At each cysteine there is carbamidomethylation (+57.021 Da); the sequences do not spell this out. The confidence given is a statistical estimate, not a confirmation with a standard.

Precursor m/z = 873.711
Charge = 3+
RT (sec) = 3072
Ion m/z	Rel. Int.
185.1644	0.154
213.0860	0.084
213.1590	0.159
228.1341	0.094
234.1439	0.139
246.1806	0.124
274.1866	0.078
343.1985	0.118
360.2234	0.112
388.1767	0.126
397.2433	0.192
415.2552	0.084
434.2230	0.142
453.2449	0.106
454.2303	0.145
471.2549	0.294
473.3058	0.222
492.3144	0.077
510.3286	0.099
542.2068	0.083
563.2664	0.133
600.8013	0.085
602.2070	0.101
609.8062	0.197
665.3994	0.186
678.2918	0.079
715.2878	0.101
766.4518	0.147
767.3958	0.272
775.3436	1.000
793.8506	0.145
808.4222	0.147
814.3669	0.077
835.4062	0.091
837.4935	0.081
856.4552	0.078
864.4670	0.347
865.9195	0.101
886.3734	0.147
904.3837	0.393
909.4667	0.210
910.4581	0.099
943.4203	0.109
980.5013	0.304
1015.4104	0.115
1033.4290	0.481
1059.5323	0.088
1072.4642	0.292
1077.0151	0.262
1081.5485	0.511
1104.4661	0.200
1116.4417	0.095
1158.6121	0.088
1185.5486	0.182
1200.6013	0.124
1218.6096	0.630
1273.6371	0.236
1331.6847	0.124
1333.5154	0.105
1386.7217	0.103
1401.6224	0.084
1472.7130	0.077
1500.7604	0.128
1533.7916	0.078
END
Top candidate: DKVQPDMEELTDNAEEPDEAESK (99%)
Molecular formula: C106H167N27O48S
Observed mass: 2618.111 Da
Labelled peaks:
m/z 234.1439: y2+
m/z 434.2230: y4+
m/z 563.2664: y5+
m/z 678.2918: y6+
m/z 775.3436: y7+
m/z 388.1767: y7++
m/z 904.3837: y8+
m/z 1033.4290: y9+
m/z 1104.4661: y10+
m/z 343.1985: b3+
m/z 471.2549: b4+
m/z 814.3669: b7+
m/z 943.4203: b8+
m/z 1072.4642: b9+
m/z 1185.5486: b10+
m/z 1401.6224: b12+
m/z 793.8506: b14++
m/z 886.3734: y8-H2O+
m/z 1015.4104: y9-H2O+
m/z 453.2449: b4-H2O+
m/z 454.2303: b4-NH3+
m/z 213.0860: PD internal
m/z 228.1341: VQ internal
m/z 542.2068: PDEAE internal
m/z 602.2070: PDMEE internal
Apparently also in the isolation window: LVTTLHTATGYDLNVK (2+), giving b2+ 213.1590, y2+ 246.1806, y3+ 360.2234, b4+ 415.2552, y4+ 473.3058, b6+ 665.3994, y7+ 808.4222, y8+ 909.4667, y9+ 980.5013, y10+ 1081.5485, b11+ 1158.6121, y11+ 1218.6096, b12+ 1273.6371, y12+ 1331.6847, b13+ 1386.7217, b14+ 1500.7604, y14+ 1533.7916

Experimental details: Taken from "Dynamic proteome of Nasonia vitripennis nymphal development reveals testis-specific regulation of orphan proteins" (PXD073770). Sample from Nasonia vitripennis. Proteolysis: trypsin. Measurements were performed with Q Exactive HF as the instrument.